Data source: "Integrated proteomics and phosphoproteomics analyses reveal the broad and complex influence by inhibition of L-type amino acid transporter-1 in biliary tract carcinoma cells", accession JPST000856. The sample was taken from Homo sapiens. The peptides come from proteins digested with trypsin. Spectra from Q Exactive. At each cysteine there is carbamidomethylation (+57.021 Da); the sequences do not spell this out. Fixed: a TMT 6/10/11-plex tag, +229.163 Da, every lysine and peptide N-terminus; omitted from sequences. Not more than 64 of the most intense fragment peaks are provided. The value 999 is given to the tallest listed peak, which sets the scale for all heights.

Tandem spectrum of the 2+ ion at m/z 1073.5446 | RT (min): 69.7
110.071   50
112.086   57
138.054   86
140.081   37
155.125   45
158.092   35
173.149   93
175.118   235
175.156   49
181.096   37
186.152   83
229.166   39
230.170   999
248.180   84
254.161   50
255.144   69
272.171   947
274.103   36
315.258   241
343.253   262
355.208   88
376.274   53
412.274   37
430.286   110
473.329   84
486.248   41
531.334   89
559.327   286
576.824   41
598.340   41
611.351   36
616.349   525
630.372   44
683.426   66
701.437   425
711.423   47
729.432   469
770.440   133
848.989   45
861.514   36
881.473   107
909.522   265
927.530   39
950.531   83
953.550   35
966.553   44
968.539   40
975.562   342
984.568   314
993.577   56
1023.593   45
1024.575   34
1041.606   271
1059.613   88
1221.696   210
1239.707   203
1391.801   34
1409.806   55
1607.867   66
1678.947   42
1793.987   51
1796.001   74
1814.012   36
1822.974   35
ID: ISEGLPT(+79.97)PTKMT(+79.97)PR (90%) or ISEGLPTPT(+79.97)KMT(+79.97)PR (5%)
Localization is not certain.
Modifications: phosphorylation on T7 and phosphorylation on T12
Molecular formula: C82[13C]8H156N20[15N]2O31P2S
Calculated mass: 2145.0712 Da
Bond coverage: 7 of 13
From protein: Retinoblastoma-associated protein (RB1, P06400)
Position in protein: 815-828
Observed mass: 2145.075 Da
Residues the ladder does not order: P6-T12
Fragment annotation under the best match:
mz,ion
112.086,immonium R-NH3
158.092,y1-NH3
175.118,y1
230.170,intact tag
254.161,y2-H2O
255.144,y2-NH3
272.171,y2
274.103,internal SEG
315.258,a1
343.253,b1
355.208,y3-H3PO4
412.274,b2-H2O
430.286,b2
486.248,y4-H3PO4
531.334,a3
559.327,b3
598.340,b4-H2O
616.349,b4
701.437,a5
711.423,b5-H2O
729.432,b5
909.522,b7-H3PO4
1041.606,y7-H3PO4